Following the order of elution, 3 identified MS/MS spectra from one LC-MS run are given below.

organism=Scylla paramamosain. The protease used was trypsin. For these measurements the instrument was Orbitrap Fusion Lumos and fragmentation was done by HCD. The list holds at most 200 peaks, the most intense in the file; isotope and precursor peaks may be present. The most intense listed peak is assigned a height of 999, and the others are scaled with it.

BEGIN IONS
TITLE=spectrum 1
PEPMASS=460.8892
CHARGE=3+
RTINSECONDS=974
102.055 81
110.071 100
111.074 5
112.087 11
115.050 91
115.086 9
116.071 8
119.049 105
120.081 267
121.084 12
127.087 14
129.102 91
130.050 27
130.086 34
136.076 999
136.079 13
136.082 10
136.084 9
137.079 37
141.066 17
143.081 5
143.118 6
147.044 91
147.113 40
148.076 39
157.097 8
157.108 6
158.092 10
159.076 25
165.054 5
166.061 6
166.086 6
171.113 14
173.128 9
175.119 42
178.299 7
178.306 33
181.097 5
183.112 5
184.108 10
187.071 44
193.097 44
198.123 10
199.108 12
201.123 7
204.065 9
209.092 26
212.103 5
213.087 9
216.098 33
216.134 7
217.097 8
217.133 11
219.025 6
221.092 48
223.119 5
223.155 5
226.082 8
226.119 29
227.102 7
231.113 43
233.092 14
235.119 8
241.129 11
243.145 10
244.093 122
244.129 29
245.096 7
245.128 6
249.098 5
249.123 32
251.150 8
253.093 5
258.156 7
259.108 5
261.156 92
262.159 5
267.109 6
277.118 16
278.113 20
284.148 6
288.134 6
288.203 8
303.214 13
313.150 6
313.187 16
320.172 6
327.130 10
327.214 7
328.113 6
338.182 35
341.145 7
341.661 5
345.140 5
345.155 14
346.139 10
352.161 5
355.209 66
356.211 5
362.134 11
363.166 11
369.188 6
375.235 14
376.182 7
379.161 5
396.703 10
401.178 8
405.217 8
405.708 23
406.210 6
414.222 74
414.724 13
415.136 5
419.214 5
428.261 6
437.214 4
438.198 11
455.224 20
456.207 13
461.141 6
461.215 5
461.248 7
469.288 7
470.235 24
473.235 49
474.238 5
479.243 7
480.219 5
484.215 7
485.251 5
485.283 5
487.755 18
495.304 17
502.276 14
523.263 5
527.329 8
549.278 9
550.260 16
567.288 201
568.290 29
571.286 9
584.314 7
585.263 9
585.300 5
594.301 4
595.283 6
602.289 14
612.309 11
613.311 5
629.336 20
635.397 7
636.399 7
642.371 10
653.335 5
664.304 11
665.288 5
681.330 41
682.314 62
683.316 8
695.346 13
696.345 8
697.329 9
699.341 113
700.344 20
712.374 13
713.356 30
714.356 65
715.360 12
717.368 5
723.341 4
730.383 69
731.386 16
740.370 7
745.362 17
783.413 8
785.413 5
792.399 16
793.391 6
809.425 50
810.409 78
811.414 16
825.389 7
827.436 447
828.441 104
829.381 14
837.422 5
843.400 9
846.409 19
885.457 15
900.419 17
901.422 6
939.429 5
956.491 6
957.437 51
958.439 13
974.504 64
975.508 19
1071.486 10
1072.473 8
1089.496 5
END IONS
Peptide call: YGGEFPTRPDNK [99%]
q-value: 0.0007
Matched peaks:
mz,ion
147.113,y1 +K
261.156,y2 +N
376.182,y3 +D
473.235,y4 +P
629.336,y5 +R
730.383,y6 +T
827.436,y7 +P
414.222,y7++
974.504,y8 +F
487.755,y8++
221.092,b2 +YG
278.113,b3 +G
129.102,y1-H2O
130.086,y1-NH3
243.145,y2-H2O
244.129,y2-NH3
455.224,y4-H2O
456.207,y4-NH3
612.309,y5-NH3
712.374,y6-H2O
713.356,y6-NH3
809.425,y7-H2O
810.409,y7-NH3
405.217,y7-H2O++
405.708,y7-NH3++
956.491,y8-H2O
479.243,y8-NH3++
193.097,a2
115.050,internal-GG
159.076,internal-GE-CO
171.113,internal-PT-CO
181.097,internal-PT-H2O
187.071,internal-GE
199.108,internal-PT
213.087,internal-PD
217.133,internal-FP-CO
226.082,internal-GGE-H2O
244.093,internal-GGE
245.128,internal-FP
249.123,internal-EF-CO
258.156,internal-TR
259.108,internal-EF-H2O
277.118,internal-EF
327.130,internal-PDN
355.209,internal-PTR
369.188,internal-RPD
470.235,internal-TRPD
502.276,internal-FPTR
567.288,internal-PTRPD
681.330,internal-PTRPDN
102.055,imm. E
112.087,imm. R-NH3
120.081,imm. F
136.076,imm. Y
121.084,imm. F M+1
245.096,internal-GGE M+1
262.159,y2 M+1
356.211,internal-PTR M+1
406.210,y7-NH3++ M+1
414.724,y7++ M+1
474.238,y4 M+1
568.290,internal-PTRPD M+1
613.311,y5-NH3 M+1
731.386,y6 M+1
811.414,y7-NH3 M+1
828.441,y7 M+1
975.508,y8 M+1

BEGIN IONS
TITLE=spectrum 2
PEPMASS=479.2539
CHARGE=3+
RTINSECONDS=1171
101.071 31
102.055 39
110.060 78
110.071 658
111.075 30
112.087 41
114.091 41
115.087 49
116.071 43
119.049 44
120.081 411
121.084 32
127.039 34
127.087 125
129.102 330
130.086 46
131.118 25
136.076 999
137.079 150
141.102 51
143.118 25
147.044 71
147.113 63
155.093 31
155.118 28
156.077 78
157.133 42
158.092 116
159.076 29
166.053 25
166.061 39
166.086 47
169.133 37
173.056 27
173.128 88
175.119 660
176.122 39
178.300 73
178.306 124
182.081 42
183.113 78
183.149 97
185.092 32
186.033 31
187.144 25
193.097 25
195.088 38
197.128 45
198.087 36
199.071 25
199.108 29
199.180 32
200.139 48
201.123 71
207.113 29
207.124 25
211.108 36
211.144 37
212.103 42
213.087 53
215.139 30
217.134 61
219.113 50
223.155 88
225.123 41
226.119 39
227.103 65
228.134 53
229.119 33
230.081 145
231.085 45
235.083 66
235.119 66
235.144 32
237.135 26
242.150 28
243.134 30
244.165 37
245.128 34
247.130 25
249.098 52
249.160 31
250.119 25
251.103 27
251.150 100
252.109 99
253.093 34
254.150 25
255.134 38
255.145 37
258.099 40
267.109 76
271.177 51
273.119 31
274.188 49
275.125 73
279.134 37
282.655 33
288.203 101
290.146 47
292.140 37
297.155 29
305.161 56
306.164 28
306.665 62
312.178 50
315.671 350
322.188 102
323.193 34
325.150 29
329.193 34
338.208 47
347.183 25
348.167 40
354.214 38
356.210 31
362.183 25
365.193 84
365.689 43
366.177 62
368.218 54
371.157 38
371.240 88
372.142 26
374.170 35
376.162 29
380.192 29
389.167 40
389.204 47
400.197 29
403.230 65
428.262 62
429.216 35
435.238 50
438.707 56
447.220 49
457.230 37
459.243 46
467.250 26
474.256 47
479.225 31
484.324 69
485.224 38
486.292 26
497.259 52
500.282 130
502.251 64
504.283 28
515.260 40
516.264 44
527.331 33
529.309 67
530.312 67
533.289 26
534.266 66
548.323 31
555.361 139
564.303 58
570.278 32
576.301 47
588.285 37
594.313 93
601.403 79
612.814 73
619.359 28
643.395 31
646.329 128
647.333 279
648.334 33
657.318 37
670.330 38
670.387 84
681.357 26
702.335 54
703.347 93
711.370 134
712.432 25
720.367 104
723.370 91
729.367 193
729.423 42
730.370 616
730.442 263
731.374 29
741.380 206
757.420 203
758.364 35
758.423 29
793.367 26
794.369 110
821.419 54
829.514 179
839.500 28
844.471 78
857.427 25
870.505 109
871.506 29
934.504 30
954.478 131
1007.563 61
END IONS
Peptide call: LNHHISDALM(+15.99)LR [99%]
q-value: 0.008 | Taxon: Scylla paramamosain
Matched peaks:
mz,ion
175.119,y1 +R
288.203,y2 +L
435.238,y3 +M(+15.99)
548.323,y4 +L
619.359,y5 +A
821.419,y7 +SD
934.504,y8 +I
228.134,b2 +LN
365.193,b3 +H
502.251,b4 +H
158.092,y1-NH3
271.177,y2-NH3
371.240,y3-CH4SO
484.324,y4-CH4SO
530.312,y4-H2O
555.361,y5-CH4SO
670.387,y6-CH4SO
757.420,y7-CH4SO
870.505,y8-CH4SO
459.243,y8-NH3++
1007.563,y9-CH4SO
211.108,b2-NH3
347.183,b3-H2O
348.167,b3-NH3
485.224,b4-NH3
400.197,b7-H2O++
200.139,a2
474.256,a4
110.071,imm. H
112.087,imm. R-NH3
111.075,imm. H M+1
176.122,y1 M+1
758.423,y7-CH4SO M+1
871.506,y8-CH4SO M+1

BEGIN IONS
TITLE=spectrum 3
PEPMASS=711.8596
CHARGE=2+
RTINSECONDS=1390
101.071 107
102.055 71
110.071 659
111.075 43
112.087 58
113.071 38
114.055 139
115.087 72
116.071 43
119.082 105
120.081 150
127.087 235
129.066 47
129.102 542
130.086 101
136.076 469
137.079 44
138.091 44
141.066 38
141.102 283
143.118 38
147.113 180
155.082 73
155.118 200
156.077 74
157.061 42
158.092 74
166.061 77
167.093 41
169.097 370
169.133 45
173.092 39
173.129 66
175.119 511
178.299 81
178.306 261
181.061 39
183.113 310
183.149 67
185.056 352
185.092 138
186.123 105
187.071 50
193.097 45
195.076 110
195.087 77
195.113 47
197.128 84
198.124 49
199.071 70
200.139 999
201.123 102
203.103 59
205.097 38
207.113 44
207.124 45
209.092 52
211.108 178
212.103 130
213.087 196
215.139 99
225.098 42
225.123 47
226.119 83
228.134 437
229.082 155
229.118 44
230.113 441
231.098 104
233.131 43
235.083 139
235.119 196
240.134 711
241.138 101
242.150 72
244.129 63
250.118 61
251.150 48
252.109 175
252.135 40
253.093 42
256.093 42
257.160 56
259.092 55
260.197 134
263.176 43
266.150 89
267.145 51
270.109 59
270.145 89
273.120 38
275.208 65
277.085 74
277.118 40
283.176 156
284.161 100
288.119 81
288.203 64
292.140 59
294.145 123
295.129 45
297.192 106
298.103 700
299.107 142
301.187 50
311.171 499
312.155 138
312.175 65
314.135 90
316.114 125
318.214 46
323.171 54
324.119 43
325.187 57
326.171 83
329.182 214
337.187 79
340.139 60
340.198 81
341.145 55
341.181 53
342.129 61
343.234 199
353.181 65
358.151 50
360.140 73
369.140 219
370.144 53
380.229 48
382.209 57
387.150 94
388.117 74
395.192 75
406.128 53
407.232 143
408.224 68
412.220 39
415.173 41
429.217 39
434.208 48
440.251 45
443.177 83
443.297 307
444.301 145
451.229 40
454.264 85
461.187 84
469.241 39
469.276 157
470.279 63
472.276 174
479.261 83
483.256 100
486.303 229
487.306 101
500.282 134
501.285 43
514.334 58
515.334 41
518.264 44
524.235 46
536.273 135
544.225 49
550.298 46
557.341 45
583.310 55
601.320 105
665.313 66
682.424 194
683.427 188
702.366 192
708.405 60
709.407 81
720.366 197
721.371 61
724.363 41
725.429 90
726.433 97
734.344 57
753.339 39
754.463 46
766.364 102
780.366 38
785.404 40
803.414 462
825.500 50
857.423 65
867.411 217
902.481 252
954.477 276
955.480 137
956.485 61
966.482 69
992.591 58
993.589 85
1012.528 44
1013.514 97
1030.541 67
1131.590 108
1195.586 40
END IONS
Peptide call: NLTQVTTEEM(+15.99)LK [99%]
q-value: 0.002 | Taxon: Scylla paramamosain
Matched peaks:
mz,ion
147.113,y1 +K
260.197,y2 +L
407.232,y3 +M(+15.99)
536.273,y4 +E
665.313,y5 +E
766.364,y6 +T
867.411,y7 +T
434.208,y7++
966.482,y8 +V
1195.586,y10 +TQ
228.134,b2 +NL
329.182,b3 +T
129.102,y1-H2O
130.086,y1-NH3
343.234,y3-CH4SO
472.276,y4-CH4SO
518.264,y4-H2O
601.320,y5-CH4SO
702.366,y6-CH4SO
803.414,y7-CH4SO
902.481,y8-CH4SO
1030.541,y9-CH4SO
1131.590,y10-CH4SO
211.108,b2-NH3
311.171,b3-H2O
312.155,b3-NH3
200.139,a2
301.187,a3
101.071,imm. Q
102.055,imm. E
312.175,b3-H2O M+1